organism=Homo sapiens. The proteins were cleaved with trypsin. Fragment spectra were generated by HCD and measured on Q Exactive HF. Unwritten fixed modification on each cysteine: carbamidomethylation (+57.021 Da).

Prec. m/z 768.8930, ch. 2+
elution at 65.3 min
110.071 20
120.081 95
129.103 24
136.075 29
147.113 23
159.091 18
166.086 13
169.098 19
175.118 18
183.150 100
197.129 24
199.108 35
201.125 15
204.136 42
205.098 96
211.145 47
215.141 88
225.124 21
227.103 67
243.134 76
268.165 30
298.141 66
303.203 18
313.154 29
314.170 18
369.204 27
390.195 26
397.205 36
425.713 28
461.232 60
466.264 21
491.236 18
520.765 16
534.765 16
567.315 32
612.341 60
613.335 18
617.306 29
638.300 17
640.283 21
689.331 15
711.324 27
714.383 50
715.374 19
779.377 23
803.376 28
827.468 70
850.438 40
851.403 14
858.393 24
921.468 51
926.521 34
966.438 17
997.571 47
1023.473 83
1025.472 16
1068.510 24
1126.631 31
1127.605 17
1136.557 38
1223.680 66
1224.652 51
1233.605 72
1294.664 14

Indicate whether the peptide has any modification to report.
No, none.

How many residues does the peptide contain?
15 residues.

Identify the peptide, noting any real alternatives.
{"FGVPLGYGGPHAAFF": 0.99}

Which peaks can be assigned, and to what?
110.071 = immonium H; 120.081 = immonium F; 136.075 = immonium Y; 166.086 = y1; 205.098 = b2; 268.165 = PLG internal; 313.154 = y2; 617.306 = y12++; 689.331 = y6; 803.376 = y8; 966.438 = y9; 1023.473 = y10; 1136.557 = y11; 1233.605 = y12

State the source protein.
Glycine dehydrogenase (decarboxylating), mitochondrial (GLDC, P23378), residues 320 to 334.

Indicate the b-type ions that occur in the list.
b2.

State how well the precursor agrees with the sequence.
The expected m/z is 768.8853, making the error +10.0 ppm.